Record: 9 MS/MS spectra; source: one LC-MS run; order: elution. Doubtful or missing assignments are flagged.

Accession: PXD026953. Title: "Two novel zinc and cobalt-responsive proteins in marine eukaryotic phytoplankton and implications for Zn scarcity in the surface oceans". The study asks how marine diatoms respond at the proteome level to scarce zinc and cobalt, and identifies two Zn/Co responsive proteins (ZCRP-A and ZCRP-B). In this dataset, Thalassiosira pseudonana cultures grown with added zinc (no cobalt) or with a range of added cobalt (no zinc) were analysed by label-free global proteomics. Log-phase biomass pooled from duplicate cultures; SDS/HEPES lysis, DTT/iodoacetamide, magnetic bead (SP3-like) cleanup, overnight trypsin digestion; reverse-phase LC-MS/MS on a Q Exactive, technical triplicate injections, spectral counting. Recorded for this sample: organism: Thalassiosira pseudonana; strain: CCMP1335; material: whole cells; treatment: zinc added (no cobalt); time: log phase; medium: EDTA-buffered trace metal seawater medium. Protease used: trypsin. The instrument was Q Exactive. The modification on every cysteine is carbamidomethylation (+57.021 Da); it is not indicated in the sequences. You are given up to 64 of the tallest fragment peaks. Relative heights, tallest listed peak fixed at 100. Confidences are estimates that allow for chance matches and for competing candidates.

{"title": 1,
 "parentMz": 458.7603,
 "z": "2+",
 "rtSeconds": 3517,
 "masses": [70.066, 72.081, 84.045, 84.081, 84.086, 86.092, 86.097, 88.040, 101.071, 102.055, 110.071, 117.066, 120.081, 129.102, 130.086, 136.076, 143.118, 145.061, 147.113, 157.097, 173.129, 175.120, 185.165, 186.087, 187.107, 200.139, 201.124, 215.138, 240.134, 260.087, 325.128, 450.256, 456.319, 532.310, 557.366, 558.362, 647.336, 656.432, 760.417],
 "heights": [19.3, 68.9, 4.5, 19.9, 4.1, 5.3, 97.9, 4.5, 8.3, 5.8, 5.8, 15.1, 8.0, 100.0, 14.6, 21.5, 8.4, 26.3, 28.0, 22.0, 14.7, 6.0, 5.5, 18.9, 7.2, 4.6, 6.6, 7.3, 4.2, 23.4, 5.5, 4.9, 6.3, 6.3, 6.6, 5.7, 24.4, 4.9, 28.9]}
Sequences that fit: {"SGDVTPLVK picked at isotope +1": "almost certain, 99%"}
PTMs: none
Precursor neutral mass: 915.506 Da (M+1 peak)
Explained peaks:
70.066 → P immonium
72.081 → V immonium
84.081 → K-NH3 immonium
86.097 → L/I immonium
88.040 → D immonium
117.066 → a2
129.102 → y1-H2O
130.086 → y1-NH3
145.061 → b2
147.113 → y1
173.129 → int(VT-CO)
201.124 → int(VT)
260.087 → b3
456.319 → y4
557.366 → y5
656.432 → y6

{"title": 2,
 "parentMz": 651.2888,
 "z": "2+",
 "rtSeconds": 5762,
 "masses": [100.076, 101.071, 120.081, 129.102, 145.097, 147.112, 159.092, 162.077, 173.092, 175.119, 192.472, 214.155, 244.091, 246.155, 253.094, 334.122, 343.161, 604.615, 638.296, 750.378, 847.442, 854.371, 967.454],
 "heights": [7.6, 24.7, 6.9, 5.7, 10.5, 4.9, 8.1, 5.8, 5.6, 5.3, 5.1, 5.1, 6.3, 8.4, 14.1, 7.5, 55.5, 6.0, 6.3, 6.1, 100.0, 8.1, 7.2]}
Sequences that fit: {"WM[+15.9949]ISEGYGDAR picked at isotope +1": "more likely than not, 75%", "W[+15.9949]MISEGYGDAR picked at isotope +1": "less likely, 25%"}
Same sequence; the site is what is uncertain.
Precursor neutral mass: 1300.563 Da (M+1 peak)
Explained peaks, assuming the first:
159.092 → W immonium
175.119 → y1
246.155 → y2
334.122 → b2
638.296 → y6
854.371 → y8
967.454 → y9

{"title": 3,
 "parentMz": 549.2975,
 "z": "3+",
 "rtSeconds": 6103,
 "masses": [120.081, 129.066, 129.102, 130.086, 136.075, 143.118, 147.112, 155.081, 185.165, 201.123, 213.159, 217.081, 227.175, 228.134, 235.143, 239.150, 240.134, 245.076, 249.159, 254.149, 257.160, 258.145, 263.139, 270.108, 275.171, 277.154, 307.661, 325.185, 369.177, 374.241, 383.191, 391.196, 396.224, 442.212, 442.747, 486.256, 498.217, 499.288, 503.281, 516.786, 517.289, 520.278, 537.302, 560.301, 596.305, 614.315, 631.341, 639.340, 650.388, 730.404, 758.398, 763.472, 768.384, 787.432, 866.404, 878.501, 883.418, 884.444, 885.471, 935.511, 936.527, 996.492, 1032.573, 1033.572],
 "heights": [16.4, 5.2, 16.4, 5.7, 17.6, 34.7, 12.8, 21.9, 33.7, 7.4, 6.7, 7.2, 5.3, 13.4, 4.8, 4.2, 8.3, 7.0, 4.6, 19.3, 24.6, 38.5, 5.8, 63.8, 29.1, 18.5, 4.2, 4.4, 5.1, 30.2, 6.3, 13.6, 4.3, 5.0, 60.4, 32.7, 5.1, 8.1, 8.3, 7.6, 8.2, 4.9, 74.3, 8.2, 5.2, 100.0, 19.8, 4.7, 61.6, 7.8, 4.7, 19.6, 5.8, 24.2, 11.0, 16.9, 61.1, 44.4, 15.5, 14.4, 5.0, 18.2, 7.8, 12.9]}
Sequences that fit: {"DEK[+14.0157]VQPGDIIYVQK": "more likely than not, 80%", "D[+14.0157]EKVQPGDIIYVQK": "less likely, 5%", "another sequence or form": "less likely, 15%"}
Same sequence; the site is what is uncertain.
Precursor neutral mass: 1644.871 Da
Explained peaks, assuming the first:
129.102 → y1-H2O
130.086 → y1-NH3
136.075 → Y immonium
147.112 → y1
155.081 → int(PG)
217.081 → a2
227.175 → int(II)
228.134 → int(VQ)
235.143 → int(YV-CO)
245.076 → b2
249.159 → int(IY-CO)
257.160 → y2-H2O
258.145 → y2-NH3
263.139 → int(YV)
270.108 → int(PGD)
275.171 → y2
277.154 → int(IY)
307.661 → b5²⁺
325.185 → int(VQP)
369.177 → b3-H2O
374.241 → y3
383.191 → int(PGDI)
391.196 → int(YVQ)
442.212 → b8²⁺
486.256 → b4
499.288 → int(EK[+14.0157]VQ)
516.786 → y9²⁺
517.289 → y9²⁺ 13C
520.278 → y4-NH3
537.302 → y4
596.305 → b5-H2O
614.315 → b5
650.388 → y5
763.472 → y6
768.384 → b7
878.501 → y7
883.418 → b8
935.511 → y8
996.492 → b9
1032.573 → y9

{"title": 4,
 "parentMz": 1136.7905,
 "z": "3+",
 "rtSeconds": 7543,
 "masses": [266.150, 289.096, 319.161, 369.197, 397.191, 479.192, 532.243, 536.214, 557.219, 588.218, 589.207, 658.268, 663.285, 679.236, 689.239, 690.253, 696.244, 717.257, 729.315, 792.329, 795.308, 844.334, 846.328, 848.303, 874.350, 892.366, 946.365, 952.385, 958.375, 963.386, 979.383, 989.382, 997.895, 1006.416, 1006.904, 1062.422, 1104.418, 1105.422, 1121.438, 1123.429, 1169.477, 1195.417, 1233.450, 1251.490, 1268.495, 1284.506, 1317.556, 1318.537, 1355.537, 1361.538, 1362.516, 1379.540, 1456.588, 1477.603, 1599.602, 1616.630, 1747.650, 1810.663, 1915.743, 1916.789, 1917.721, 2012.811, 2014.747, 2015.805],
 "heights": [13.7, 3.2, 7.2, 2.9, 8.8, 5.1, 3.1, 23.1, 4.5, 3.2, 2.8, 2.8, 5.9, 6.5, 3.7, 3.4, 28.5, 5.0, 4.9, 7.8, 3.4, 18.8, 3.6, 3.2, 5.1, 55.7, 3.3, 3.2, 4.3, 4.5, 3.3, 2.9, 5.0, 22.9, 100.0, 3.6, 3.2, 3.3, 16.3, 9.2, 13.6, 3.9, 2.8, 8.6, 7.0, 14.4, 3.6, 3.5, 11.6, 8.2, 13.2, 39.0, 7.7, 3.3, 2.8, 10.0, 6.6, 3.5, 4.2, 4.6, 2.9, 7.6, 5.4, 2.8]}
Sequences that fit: {"IATDMMEGNCQQP[+15.9949]PAMCTADYNPVCGCDGK picked at isotope +1": "highly likely, 90%"}
PTMs: oxidation on P13
Precursor neutral mass: 3407.350 Da (M+1 peak)
Explained peaks:
289.096 → int(CQ)
319.161 → y3
479.192 → y4
532.243 → b5
536.214 → y5
663.285 → b6
689.239 → int(PVCGCD)
696.244 → y6
792.329 → b7
795.308 → y7
874.350 → y8-H2O
892.366 → y8
946.365 → b9-NH3
958.375 → y17²⁺
963.386 → b9
989.382 → y9-NH3
1006.416 → y9
1105.422 → b10-H2O
1123.429 → b10
1169.477 → y10
1251.490 → b11
1284.506 → y11
1355.537 → y12
1361.538 → b12-H2O
1362.516 → b12-NH3
1379.540 → b12
1456.588 → y13
1599.602 → y14-NH3
1616.630 → y14
1747.650 → y15
1915.743 → y17

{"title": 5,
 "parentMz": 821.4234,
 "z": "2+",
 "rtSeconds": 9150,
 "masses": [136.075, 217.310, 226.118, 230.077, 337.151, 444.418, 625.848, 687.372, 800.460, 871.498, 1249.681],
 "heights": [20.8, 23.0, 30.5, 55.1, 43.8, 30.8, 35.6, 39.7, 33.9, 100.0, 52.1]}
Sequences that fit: {"EPQACALALGVIENR picked at isotope +1": "about even, 60%", "another sequence or form": "about even, 40%"}
Precursor neutral mass: 1640.832 Da (M+1 peak)
Explained peaks:
226.118 → int(PQ)
337.151 → b3-H2O
687.372 → y6
800.460 → y7
871.498 → y8

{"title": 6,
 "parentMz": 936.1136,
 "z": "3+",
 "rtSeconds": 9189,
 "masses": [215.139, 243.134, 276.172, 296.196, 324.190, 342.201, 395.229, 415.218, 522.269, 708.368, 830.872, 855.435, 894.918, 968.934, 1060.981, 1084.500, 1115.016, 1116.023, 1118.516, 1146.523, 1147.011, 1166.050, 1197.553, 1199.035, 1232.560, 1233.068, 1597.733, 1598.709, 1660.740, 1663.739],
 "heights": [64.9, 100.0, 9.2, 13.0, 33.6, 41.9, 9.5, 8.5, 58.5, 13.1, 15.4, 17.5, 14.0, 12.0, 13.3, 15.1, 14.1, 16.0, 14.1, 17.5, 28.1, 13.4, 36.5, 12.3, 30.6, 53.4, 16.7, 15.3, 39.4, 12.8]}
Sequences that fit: {"ELVATGN[+0.9840]GGAFKPGFQM[+15.9949]GGDFSVPSYR": "more likely than not, 70%", "ELVATGN[+0.9840]GGAFKP[+15.9949]GFQMGGDFSVPSYR": "less likely, 15%", "another sequence or form": "less likely, 15%"}
Same sequence; the site is what is uncertain.
Precursor neutral mass: 2805.319 Da
Explained peaks, assuming the first:
215.139 → a2
243.134 → b2
276.172 → int(FK)
324.190 → b3-H2O
342.201 → b3
395.229 → b4-H2O
522.269 → y4
708.368 → y6
830.872 → y15²⁺
855.435 → y7
894.918 → y16²⁺
1060.981 → y20²⁺
1084.500 → y10
1115.016 → y22-CH4SO²⁺
1118.516 → y21²⁺
1147.011 → y22²⁺
1197.553 → y23²⁺
1233.068 → y24²⁺
1660.740 → y15

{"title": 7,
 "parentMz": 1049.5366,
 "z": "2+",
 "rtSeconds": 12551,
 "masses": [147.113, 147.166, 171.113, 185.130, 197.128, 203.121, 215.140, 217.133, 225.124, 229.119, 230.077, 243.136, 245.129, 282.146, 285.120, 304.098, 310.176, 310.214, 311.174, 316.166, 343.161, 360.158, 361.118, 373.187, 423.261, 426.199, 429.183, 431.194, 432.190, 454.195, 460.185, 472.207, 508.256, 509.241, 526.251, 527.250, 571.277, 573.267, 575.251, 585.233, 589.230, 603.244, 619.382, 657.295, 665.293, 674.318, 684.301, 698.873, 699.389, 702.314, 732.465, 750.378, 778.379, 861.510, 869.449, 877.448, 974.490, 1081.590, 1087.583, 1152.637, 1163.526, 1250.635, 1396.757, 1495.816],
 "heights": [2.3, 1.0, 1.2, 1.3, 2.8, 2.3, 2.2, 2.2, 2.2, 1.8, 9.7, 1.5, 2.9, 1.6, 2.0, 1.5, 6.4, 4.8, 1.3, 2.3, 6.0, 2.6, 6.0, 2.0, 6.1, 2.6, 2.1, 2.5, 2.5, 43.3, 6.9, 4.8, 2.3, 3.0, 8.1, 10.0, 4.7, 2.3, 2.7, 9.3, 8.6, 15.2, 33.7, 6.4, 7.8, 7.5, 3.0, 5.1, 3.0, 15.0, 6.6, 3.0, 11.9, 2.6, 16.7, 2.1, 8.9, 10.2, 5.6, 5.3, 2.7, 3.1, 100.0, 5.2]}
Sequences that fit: unidentified
Precursor neutral mass: 2097.059 Da

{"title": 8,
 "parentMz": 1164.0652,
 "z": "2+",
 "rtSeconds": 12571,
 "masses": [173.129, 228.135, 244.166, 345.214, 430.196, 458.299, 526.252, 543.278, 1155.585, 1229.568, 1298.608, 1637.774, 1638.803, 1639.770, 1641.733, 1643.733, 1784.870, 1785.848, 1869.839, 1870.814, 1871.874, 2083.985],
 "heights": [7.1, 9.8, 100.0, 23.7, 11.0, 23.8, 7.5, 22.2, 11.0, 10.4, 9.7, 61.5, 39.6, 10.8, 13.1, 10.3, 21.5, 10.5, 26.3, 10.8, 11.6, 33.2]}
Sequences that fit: {"TVDNIFPLEAPFCDIDLTPK, carrying a sodium ion in place of a proton (+21.982 Da) at an undetermined site": "about even, 40%", "another sequence or form": "about even, 60%"}
Precursor neutral mass: 2326.116 Da
Explained peaks:
173.129 → a2
228.135 → int(NI)
244.166 → y2
345.214 → y3
430.196 → b4
458.299 → y4
526.252 → b5-NH3
543.278 → b5
1298.608 → y11
1637.774 → y14
1641.733 → b14
1784.870 → y15
1869.839 → b16
2083.985 → b18

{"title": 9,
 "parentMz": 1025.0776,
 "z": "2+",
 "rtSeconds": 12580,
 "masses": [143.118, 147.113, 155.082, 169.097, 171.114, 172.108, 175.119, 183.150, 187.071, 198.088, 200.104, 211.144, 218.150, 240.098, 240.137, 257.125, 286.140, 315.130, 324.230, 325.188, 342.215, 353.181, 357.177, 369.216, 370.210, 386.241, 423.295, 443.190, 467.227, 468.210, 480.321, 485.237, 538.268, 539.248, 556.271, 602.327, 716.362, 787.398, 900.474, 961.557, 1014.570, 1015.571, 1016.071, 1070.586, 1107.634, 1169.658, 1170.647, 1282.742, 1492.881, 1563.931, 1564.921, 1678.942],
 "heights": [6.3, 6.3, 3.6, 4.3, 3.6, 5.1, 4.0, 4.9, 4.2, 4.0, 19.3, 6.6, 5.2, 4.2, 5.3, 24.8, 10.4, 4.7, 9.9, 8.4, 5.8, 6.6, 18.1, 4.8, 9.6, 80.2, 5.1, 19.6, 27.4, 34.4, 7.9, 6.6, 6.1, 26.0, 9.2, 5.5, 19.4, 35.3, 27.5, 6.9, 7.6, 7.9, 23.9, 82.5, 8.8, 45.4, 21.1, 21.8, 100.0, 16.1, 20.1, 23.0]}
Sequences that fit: {"QAGIDAPLLVGLLANTDPAAK picked at isotope +1": "almost certain, 99%"}
PTMs: none
Precursor neutral mass: 2048.141 Da (M+1 peak)
Explained peaks:
143.118 → int(GI-CO)
147.113 → y1
169.097 → int(AP)
171.114 → int(GI)
172.108 → a2
183.150 → int(PL-CO)
187.071 → int(DA)
200.104 → b2
211.144 → int(PL)
218.150 → y2
240.098 → b3-NH3
240.137 → int(PAA)
257.125 → b3
286.140 → int(GID)
324.230 → int(PLL)
342.215 → a4
353.181 → b4-NH3
357.177 → int(AGID)
369.216 → y4-NH3
370.210 → b4
386.241 → y4
423.295 → int(PLLV)
467.227 → b5-H2O
468.210 → b5-NH3
480.321 → int(PLLVG)
485.237 → b5
538.268 → b6-H2O
539.248 → b6-NH3
556.271 → b6
716.362 → y7
787.398 → y8
900.474 → y9
1015.571 → parent-H2O²⁺
1016.071 → parent-NH3²⁺
1070.586 → y11
1169.658 → y12
1282.742 → y13
1492.881 → y15
1678.942 → y17